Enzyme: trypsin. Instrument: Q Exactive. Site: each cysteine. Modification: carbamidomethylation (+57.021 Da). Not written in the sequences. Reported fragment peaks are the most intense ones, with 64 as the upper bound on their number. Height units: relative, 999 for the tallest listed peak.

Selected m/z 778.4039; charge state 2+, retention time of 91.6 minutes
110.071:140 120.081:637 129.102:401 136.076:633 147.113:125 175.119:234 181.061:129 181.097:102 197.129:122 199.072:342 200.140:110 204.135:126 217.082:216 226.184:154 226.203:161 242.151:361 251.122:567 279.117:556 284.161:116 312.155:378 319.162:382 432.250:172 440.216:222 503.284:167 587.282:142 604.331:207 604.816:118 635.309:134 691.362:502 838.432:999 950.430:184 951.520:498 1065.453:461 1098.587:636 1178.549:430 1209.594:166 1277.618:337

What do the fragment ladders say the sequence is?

The precursor sits at m/z 778.4039 with charge 2+, so the neutral mass is 1554.793 Da.

The y ladder begins at 19.018 (water plus a proton) and is read from the C-terminus:
y1 147.113: +128.095 = K
y2 204.135: +57.022 = G
y3 319.162: +115.027 = D
y4 432.250: +113.088 = L/I
y5 503.284: +71.034 = A
y6 604.331: +101.047 = T
y7 691.362: +87.031 = S
y8 838.432: +147.070 = F
y9 951.520: +113.088 = L/I
y10 1098.587: +147.067 = F
Step from the last y ion to MH+: 457.21 = a stretch that the mass alone does not identify

So far the sequence reads {457.21}FLFSTALDGK, with masses in place of the unread parts. L stands for leucine or isoleucine, which have the same mass.

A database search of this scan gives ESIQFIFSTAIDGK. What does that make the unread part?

Gap 457.21 -> ESIQ (457.217)
Whole peptide: calculated 1554.793 Da, measured 1554.793.

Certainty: 99%
Peak assignments: imm F = 120.081, y1-H2O = 129.102, y1 = 147.113, b2-H2O = 199.072, y2 = 204.135, b2 = 217.082, internal IQ = 242.151, b3-H2O = 312.155, y3 = 319.162, y4 = 432.250, b4-H2O = 440.216, y5 = 503.284, b5-H2O = 587.282, y6 = 604.331, y11-H2O++ = 604.816, y7 = 691.362, y8 = 838.432, y9 = 951.520, y10 = 1098.587